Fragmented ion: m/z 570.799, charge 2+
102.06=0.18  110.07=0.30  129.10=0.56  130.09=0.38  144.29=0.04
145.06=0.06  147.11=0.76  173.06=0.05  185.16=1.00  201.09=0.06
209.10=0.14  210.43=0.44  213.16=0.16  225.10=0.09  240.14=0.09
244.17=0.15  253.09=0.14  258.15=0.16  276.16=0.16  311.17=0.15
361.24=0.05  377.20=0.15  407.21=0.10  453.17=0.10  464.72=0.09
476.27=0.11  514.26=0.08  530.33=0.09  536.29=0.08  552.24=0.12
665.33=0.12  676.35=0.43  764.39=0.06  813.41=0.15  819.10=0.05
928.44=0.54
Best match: IVDHAEVTEK (0.99)
Calculated monoisotopic mass: 1139.5823 Da
Bond coverage: 9 of 9
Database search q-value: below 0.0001
Species: Bacillus subtilis
Precursor neutral mass: 1139.583 Da
Order not shown by the fragments: none
Ions assigned: 102.06: immonium E, 110.07: immonium H, 129.10: y1-H2O+, 130.09: y1-NH3+, 147.11: y1+, 185.16: a2+, 201.09: AE internal, 209.10: HA internal, 213.16: b2+, 225.10: DH-CO internal, 253.09: DH internal, 258.15: y2-H2O+, 276.16: y2+, 377.20: y3+, 407.21: y7++, 453.17: DHAE internal, 464.72: y8++, 476.27: y4+, 514.26: y9++, 536.29: b5+, 665.33: b6+, 676.35: y6+, 764.39: b7+, 813.41: y7+, 928.44: y8+

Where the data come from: The biological material was derived from Bacillus subtilis subsp. subtilis str. 168. The peptides result from digestion with trypsin. Mass spectrometer: Q Exactive.